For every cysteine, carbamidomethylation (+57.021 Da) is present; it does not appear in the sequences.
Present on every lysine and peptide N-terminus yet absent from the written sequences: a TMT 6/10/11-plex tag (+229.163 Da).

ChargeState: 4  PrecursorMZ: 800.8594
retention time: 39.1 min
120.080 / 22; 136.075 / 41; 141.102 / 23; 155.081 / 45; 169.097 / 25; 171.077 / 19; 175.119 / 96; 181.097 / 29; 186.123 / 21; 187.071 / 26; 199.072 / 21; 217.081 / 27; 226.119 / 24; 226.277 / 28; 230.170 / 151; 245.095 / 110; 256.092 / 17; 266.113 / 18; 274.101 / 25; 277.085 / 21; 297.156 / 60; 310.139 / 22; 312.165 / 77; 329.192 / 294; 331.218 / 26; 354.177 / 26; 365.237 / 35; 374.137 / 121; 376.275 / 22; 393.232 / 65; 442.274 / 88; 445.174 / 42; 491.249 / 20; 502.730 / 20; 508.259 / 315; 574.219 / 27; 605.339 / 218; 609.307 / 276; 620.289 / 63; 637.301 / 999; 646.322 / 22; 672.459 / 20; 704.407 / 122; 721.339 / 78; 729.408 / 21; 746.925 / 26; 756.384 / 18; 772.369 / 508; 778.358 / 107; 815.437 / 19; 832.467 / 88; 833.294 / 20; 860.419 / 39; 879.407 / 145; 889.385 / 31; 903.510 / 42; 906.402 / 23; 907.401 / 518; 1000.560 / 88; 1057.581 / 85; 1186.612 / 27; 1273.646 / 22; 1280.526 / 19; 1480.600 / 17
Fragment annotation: b6 = 907.401; y3 = 329.192; y5 = 605.339; whole tag = 230.170; a6 = 879.407; y6 = 704.407; internal-EPM[+15.9949] = 374.137; b5 = 778.358; y1 = 175.119; y7 = 832.467; y4 = 442.274; y9 = 1000.560; y10 = 1057.581; b4 = 721.339; y3-17 = 312.165; b3 = 620.289; internal-PAQ = 297.156; y8 = 903.510; internal-PM[+15.9949]EA = 445.174; Imm-Y = 136.075; b6-18 = 889.385; internal-PM[+15.9949]EAE = 574.219; y11 = 1186.612; b1 = 331.218; internal-GPAQ = 354.177; internal-ESG = 274.101; internal-GPA = 226.119; y12 = 1273.646; b2 = 491.249; b9 = 1280.526; y7-17 = 815.437; b11 = 1480.600; internal-ESG-18 = 256.092
Leading candidate: TCETGEPM[+15.9949]EAESGDTSSEGPAQVYLPGR
How sure: near certain
Molecular formula: C128[13C]4H207N34[15N]O53S2; Theoretical neutral mass: 3199.4124 Da; Matched intensity: 49%; From protein: Glutamate-rich WD repeat-containing protein 1 (GRWD1, Q9BQ67); Species: Homo sapiens; Neutral mass: 3199.408 Da

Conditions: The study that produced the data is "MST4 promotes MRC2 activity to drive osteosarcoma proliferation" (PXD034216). Taxonomy: Homo sapiens. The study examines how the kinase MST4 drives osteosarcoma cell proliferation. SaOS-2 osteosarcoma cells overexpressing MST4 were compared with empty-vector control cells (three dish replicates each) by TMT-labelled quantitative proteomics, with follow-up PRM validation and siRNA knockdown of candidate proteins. The sample: strain: SaOS-2; material: osteosarcoma cells; tmt mix: MST4 overexpression and empty vector control, three replicates each. The protein sample was treated with trypsin for digestion. The measurements used Orbitrap Fusion as the mass spectrometer and HCD for fragmentation.